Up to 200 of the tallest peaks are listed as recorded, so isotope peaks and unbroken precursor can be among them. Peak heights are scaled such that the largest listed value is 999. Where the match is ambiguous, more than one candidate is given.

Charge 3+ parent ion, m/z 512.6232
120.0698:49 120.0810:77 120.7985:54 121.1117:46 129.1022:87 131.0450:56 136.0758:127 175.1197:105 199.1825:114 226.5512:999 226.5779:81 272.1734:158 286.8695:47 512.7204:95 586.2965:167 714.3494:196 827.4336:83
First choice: LINPATVLQGQEPR (90%)
Precursor error: +0.7 ppm; Share of listed intensity explained: 32%; Backbone bonds with an ion: 5 of 13; Measured neutral mass: 1534.848 Da; Order not shown by the fragments: L1-V7, G10-E12
Ions assigned: y1 +R (175.1197), y2 +P (272.1734), y5 +GQE (586.2965), y6 +Q (714.3494), y7 +L (827.4336), a2 (199.1825)

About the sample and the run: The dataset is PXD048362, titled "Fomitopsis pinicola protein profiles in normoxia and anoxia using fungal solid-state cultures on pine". Sample origin: Fomitopsis pinicola. Proteins run briefly into SDS-PAGE, excised as a single band, trypsin digested; peptides analysed by LC-MS/MS on an Orbitrap (Q-Exactive HF / Exploris 480). The proteins had been digested by trypsin. For these measurements the instrument was Orbitrap Exploris 480.